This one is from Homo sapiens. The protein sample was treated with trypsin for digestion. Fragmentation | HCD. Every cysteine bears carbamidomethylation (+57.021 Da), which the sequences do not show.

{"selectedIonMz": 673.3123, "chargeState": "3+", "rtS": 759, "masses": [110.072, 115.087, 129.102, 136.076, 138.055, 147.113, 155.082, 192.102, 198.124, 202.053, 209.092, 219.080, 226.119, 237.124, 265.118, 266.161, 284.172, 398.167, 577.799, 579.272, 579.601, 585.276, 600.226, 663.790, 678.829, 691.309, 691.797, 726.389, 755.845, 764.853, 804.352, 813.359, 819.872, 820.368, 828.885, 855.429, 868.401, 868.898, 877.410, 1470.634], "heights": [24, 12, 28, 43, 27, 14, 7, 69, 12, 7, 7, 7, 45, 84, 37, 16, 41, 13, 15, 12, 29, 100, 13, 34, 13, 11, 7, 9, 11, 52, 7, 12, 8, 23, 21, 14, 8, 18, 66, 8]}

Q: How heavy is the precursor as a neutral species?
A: It is 2016.915 Da, since (m/z − 1.00728) × 3 gives that value.

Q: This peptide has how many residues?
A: Its length is 18 residues.

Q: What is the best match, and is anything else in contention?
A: YTPQGDSDNGKENQTVHK (confidence 99%)

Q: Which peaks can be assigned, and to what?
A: y16³⁺ (585.276), a2 (237.124), y16²⁺ (877.410), y14²⁺ (764.853), internal-PQ (226.119), imm Y (136.076), y2 (284.172), b2 (265.118), y1-H2O (129.102), imm H (110.072), y15-NH3²⁺ (820.368), y15²⁺ (828.885), y16-NH3²⁺ (868.898), y2-H2O (266.161), y10²⁺ (577.799), y7 (855.429), y1 (147.113), y12²⁺ (678.829), internal-PQGD (398.167), internal-PQGDSD (600.226), internal-PQ-CO (198.124), y14-H2O²⁺ (755.845), y6 (726.389), y16-H2O²⁺ (868.401), y15-H2O²⁺ (819.872)